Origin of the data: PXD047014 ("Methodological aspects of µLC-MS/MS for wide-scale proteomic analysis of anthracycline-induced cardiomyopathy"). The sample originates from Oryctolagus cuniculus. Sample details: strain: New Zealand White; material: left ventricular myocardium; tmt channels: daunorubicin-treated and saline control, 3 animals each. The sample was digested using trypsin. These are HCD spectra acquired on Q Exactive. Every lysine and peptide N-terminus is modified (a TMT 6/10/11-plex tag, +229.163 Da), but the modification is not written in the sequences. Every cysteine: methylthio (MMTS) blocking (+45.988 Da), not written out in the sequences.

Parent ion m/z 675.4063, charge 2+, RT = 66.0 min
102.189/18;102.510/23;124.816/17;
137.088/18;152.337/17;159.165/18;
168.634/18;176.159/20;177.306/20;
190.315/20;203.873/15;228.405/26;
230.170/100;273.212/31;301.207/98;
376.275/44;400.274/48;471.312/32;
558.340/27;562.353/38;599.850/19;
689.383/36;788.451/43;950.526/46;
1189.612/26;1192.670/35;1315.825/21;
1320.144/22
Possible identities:
* AVASMVWK (high)
Modifications: only the fixed ones; Intensity explained: 61%; Backbone bonds with an ion: 7 of 7; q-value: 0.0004; Taxon: Oryctolagus cuniculus; Measured neutral mass: 1348.798 Da; Order taken from the database: none
Matched peaks: 230.170 = cleaved tag, 301.207 = b1, 400.274 = b2, 950.526 = y6, 376.275 = y1, 788.451 = b6, 562.353 = y2, 689.383 = b5, 471.312 = b3, 273.212 = a1, 558.340 = b4